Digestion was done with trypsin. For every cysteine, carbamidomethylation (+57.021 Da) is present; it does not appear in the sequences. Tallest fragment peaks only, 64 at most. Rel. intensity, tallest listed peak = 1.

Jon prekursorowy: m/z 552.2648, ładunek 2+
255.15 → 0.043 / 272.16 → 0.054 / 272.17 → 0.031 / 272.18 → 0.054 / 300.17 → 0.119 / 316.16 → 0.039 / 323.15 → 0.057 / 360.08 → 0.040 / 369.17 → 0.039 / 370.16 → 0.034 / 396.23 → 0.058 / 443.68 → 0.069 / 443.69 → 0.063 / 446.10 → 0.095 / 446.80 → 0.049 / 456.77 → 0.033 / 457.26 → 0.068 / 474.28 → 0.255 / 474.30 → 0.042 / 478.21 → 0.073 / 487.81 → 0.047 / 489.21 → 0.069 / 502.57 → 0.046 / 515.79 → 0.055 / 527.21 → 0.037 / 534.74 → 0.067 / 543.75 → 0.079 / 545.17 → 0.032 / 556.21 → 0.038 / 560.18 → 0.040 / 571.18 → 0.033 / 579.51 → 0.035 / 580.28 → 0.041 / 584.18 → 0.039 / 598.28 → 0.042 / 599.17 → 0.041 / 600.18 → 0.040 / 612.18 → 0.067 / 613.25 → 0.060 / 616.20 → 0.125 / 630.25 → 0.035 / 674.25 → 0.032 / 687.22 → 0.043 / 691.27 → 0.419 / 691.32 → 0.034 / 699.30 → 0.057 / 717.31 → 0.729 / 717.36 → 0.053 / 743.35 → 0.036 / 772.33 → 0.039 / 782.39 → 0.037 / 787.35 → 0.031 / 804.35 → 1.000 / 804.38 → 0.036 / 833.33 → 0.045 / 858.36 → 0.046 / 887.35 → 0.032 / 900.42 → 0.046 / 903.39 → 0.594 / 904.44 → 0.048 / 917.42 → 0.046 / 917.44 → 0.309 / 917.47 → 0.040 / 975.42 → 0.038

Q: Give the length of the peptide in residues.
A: 8 residues in total.

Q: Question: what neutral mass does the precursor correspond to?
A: Computed: 1102.515 Da. Method: (m/z − 1.00728) × 2.

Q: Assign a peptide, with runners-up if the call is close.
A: WLLSDY(+79.97)VK
Est. probability: 99%

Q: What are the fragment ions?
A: 272.17 (a2), 300.17 (b2), 489.21 (y3), 543.75 (precursor-NH3^2), 545.17 (int SDY(+79.97)V), 674.25 (y5-NH3), 691.27 (y5), 804.35 (y6), 858.36 (b6), 900.42 (y7-NH3), 917.44 (y7)

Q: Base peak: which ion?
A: The peak at m/z 804.35 belongs to y6, i.e. the last 6 residues (LSDYVK), charge 1+.

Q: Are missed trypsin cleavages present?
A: No, none.